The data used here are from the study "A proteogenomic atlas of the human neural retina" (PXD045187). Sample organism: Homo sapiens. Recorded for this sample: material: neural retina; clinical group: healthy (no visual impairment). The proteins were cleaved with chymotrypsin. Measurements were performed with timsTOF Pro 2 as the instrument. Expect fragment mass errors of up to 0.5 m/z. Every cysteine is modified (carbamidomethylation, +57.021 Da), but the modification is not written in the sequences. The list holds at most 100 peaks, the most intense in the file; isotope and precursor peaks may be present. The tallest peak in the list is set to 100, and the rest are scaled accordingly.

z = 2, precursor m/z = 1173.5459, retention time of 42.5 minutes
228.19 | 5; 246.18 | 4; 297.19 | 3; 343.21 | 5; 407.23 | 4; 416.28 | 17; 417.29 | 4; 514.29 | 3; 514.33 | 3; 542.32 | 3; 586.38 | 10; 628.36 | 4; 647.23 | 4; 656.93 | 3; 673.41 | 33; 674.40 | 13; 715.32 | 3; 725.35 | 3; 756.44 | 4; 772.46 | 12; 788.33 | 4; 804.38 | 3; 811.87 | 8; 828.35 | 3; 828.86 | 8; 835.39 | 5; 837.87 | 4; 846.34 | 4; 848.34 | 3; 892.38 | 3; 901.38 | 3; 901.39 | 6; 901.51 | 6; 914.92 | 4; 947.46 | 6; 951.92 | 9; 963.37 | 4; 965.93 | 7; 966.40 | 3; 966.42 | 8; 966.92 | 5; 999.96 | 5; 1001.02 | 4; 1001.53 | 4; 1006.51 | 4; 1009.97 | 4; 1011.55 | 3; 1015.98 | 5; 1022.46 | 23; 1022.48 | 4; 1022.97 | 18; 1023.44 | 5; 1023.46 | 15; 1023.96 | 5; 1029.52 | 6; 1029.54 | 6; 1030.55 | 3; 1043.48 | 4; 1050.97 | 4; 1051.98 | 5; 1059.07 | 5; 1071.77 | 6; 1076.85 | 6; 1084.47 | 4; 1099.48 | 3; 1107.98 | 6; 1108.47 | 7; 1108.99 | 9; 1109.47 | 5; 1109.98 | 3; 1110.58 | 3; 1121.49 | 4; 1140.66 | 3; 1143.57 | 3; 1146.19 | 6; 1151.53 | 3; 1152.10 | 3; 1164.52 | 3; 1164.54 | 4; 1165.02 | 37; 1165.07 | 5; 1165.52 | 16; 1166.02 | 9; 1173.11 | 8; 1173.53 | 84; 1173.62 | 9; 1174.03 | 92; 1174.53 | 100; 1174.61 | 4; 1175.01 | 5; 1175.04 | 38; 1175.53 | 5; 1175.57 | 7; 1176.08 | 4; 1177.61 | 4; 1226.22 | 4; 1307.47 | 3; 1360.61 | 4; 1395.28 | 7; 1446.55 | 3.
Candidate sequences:
  DARENEMDENLEQVSGIIGNL | 99%
Molecular formula: C95H156N28O39S; Theoretical neutral mass: 2345.0805 Da; Precursor error: -1.4 ppm; Measured neutral mass: 2345.077 Da; Order taken from the database: D1-R3, E4-E6, D8-L11, G16-I17, N20-L21
Ion assignments:
y2-18 228.19
y2 246.18
b3 343.21
y4 416.28
y4 M+1 417.29
y6 586.38
y7 673.41
y7 M+1 674.40
b6 715.32
y8 772.46
b7-18 828.35
b7 846.34
b17^2 966.40
y10-18 1011.55
b18^2 1022.46
y10 1029.54
y10 M+1 1030.55
parent-18^2 1165.02
parent-17^2 1165.52
b12 1446.55